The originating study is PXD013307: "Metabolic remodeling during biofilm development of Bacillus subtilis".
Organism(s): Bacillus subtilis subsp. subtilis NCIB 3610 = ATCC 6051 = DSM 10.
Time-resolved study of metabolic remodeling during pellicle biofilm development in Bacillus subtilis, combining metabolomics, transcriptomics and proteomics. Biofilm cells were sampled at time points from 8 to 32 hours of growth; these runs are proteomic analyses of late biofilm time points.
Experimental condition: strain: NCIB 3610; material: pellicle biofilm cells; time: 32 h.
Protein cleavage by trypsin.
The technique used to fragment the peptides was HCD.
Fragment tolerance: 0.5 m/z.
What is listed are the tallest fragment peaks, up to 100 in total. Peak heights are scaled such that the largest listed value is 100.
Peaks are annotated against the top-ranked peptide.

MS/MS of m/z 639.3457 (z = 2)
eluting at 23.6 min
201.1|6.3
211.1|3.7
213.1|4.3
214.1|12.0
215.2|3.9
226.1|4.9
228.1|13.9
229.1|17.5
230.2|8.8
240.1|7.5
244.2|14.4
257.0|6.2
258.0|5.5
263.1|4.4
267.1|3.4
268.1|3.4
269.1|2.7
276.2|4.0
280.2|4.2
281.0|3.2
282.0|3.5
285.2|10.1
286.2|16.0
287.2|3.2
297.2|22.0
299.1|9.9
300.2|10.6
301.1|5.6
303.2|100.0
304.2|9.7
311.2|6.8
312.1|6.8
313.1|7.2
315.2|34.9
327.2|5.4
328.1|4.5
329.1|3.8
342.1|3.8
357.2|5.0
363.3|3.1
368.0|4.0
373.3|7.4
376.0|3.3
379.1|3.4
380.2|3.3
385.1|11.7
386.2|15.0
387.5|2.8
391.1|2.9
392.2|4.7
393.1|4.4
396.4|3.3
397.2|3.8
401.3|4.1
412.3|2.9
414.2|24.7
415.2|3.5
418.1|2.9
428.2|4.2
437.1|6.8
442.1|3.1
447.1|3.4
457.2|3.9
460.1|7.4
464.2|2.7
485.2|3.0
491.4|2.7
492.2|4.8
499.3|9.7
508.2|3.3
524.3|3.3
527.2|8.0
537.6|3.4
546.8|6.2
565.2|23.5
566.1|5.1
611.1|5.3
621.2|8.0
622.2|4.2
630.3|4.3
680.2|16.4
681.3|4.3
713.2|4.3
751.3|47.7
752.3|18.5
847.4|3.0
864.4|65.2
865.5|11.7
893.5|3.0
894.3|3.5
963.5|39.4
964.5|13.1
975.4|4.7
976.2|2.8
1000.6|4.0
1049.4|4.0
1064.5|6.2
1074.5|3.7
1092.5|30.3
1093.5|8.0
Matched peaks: y2 = 303.2 | y7 = 864.4 | y6 = 751.3 | y8 = 963.5 | b3 = 315.2 | y9 = 1092.5 | b4 = 414.2 | y4 = 565.2 | b3-H2O = 297.2 | y6+i = 752.3 | y5 = 680.2 | y2-NH3 = 286.2 | a4 = 386.2 | y8+i = 964.5 | y7+i = 865.5 | y2-H2O = 285.2 | a5 = 499.3 | y9+i = 1093.5 | b5 = 527.2 | y4+i = 566.1 | b9 = 975.4 | y5+i = 681.3 | b4-NH3 = 397.2 | y9-H2O = 1074.5 | b4+i = 415.2 | y7-NH3 = 847.4 | y3 = 418.1 | b9+i = 976.2
Best hit: GKEVIADFDKR
Estimated confidence: 0.99
Modifications: none | Elemental formula: C56H92N16O18 | Calculated monoisotopic mass: 1276.6776 Da | Share of listed intensity explained: 59% | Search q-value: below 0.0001 | Order not fixed by the main ion series: G1-K2, K10-R11